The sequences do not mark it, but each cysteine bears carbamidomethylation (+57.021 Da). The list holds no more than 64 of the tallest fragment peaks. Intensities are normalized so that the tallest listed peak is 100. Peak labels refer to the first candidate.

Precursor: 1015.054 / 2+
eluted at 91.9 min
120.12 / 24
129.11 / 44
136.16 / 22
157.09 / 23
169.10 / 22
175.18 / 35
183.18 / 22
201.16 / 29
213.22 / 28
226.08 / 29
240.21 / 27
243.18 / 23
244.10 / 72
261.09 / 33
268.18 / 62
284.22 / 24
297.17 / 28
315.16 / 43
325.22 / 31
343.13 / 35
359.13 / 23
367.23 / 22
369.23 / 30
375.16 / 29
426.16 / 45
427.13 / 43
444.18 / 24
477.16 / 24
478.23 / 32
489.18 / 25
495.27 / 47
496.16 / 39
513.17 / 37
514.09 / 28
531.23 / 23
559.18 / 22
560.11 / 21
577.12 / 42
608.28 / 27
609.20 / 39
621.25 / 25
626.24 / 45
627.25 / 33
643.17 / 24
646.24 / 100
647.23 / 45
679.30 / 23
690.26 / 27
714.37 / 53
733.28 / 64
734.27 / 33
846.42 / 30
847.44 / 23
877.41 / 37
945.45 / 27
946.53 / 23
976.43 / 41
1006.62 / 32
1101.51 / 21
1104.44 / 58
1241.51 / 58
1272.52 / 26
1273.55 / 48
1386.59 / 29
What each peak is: 478.23 y4; 646.24 y6 +PA; 733.28 y7 +S; 846.42 y8 +L; 945.45 y9 +V; 1101.51 y11 +GV; 608.28 y12(2+) +N; 1272.52 y13 +G; 244.10 b2 +EN; 343.13 b3 +V; 444.18 b4 +T; 531.23 b5 +S; 129.11 y1-H2O; 226.08 b2-H2O; 325.22 b3-H2O; 426.16 b4-H2O; 513.17 b5-H2O; 626.24 b6-H2O; 315.16 a3; 647.23 y6+i; 734.27 y7+i
Leading candidate: ENVTSIIGNGVVLSPAALM[Oxidation]K
How sure: low, 50%
Other possibilities: ENVTSIIGNGVVLSPSALMK (low, 50%)
The evidence is split between these peptides.

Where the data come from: The digesting enzyme was trypsin. The data come from Orbitrap Fusion Lumos. MS2 resolution: low (0.5 m/z tolerance).